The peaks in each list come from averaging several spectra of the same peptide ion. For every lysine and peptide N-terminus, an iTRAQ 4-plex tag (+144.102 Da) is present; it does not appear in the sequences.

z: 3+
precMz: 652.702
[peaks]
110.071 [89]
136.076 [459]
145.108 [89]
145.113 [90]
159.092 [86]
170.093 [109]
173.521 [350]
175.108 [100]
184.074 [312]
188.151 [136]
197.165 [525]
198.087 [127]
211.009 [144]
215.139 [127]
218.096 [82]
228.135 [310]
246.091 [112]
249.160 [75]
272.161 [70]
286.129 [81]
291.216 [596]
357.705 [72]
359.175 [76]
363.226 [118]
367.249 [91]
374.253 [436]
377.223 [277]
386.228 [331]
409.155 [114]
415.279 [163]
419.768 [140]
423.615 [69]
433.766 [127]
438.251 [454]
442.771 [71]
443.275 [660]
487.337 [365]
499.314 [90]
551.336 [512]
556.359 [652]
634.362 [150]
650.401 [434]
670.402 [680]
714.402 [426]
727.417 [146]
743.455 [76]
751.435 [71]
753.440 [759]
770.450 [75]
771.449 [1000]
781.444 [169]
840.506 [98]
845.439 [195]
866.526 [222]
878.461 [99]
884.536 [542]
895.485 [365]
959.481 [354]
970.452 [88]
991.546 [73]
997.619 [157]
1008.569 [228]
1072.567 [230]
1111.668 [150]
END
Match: QGIINTIINMYLM[Oxidation]K
Confidence in the match: 99%
Other possibilities: none
Formula: C82[13C]6H150N20[15N]2O23S2
Residues the ladder does not order: Q1-I3
Annotated peaks: 771.449 b6, 753.440 b6-H2O, 670.402 b5, 443.275 b3, 556.359 b4, 291.216 y1, 884.536 b7, 551.336 y3, 136.076 immonium Y, 438.251 y2, 374.253 y2-CH4SO, 650.401 y4-CH4SO, 714.402 y4, 487.337 y3-CH4SO, 895.485 y6-CH4SO, 959.481 y6, 228.135 internal IN, 1072.567 y7, 1008.569 y7-CH4SO, 866.526 b7-H2O, 845.439 y5, 781.444 y5-CH4SO, 415.279 a3, 997.619 b8, 1111.668 b9, 215.139 internal TI, 409.155 internal NMY, 246.091 internal NM, 145.108 intact tag, 218.096 internal NM-CO, 359.175 internal INM, 743.455 a6, 357.705 y4²⁺

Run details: Species of origin: Plasmodium falciparum. Fragmented using HCD.